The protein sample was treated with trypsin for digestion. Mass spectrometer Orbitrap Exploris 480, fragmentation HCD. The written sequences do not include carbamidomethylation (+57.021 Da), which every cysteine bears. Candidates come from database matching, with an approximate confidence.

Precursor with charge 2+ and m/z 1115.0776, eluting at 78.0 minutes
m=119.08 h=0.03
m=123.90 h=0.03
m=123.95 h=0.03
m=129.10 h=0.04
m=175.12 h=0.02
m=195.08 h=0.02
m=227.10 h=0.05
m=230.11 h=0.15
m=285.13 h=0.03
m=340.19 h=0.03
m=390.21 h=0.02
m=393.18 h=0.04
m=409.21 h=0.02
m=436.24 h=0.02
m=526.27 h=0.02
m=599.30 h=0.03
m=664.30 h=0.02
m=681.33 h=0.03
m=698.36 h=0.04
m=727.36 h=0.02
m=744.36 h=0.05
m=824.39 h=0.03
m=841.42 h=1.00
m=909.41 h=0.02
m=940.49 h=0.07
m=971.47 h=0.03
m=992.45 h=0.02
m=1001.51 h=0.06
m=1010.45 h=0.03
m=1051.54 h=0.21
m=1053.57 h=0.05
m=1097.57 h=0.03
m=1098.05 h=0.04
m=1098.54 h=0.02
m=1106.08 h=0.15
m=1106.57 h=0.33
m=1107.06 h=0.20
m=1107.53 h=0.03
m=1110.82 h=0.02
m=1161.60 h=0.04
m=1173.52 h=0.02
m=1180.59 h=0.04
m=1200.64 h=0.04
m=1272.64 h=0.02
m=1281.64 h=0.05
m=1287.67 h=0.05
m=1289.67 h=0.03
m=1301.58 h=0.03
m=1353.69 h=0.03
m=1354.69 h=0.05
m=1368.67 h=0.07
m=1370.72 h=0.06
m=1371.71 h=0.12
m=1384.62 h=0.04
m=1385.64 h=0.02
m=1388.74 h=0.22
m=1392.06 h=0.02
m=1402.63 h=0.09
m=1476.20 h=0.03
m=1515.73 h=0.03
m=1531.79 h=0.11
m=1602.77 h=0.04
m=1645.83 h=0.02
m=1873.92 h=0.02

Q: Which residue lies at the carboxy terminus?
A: Arginine, written R.

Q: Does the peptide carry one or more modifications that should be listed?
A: No, none to report.

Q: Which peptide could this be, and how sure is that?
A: QVKNNNPFSFLVPPQESQR
Confidence: very strong

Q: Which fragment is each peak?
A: 841.42 is y7; 1106.57 is precursor-NH3++; 1388.74 is b12; 1371.71 is b12-NH3; 1531.79 is y13; 940.49 is y8; 1370.72 is b12-H2O; 1001.51 is y17++; 1053.57 is y9; 1287.67 is y11; 744.36 is y6; 698.36 is b6; 1200.64 is y10; 681.33 is b6-NH3; 1289.67 is b11; 824.39 is y7-NH3; 1873.92 is y16; 1272.64 is b11-NH3; 390.21 is y3; 175.12 is y1; 1645.83 is y14
Probably co-isolated: TQYPSSGSHDQLTPELSFSTEPNLQYTSTK (3+), giving 230.11 is b2; 393.18 is b3; 436.24 is y4; 599.30 is y5; 727.36 is y6; 1051.54 is y9; 1180.59 is y10; 1281.64 is y11; 1301.58 is b12; 1368.67 is y12; 1402.63 is b13; 1515.73 is y13; 1602.77 is y14